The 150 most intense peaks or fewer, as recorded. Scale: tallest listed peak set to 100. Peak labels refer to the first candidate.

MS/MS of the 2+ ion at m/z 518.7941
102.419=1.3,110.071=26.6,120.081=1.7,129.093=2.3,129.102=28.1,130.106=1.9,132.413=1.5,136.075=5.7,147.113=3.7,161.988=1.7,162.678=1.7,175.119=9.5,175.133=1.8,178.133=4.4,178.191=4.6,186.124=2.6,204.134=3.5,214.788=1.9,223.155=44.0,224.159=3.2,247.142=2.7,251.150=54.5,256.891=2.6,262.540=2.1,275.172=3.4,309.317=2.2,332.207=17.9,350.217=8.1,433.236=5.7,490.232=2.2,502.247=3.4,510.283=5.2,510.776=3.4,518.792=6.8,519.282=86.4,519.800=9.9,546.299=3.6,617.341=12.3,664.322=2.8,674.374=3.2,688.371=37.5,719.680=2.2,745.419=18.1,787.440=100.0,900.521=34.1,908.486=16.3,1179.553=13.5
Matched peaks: y1-H2O = 129.102 | y8 = 745.419 | y9 = 908.486 | precursor^2 = 518.792 | imm. Y = 136.075 | y5 = 433.236 | precursor-NH3^2 = 510.283 | y1 = 147.113 | y2 = 204.134 | y3 = 275.172 | y7 = 674.374 | y2-H2O = 186.124 | y1-H2O M+1 = 130.106
Proposed sequence: KYALQSAAGK
Est. probability: 0.90
Mods: none; Calculated mass: 1035.5713 Da; Share of listed intensity explained: 17%; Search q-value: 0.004; Order taken from the database: L4-Q5, S6-A7

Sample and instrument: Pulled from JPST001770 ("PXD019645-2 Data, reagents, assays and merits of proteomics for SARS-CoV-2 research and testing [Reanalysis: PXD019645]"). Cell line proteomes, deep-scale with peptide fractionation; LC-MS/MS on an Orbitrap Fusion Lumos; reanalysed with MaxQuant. Cleaved with trypsin. MS used: Orbitrap Fusion Lumos.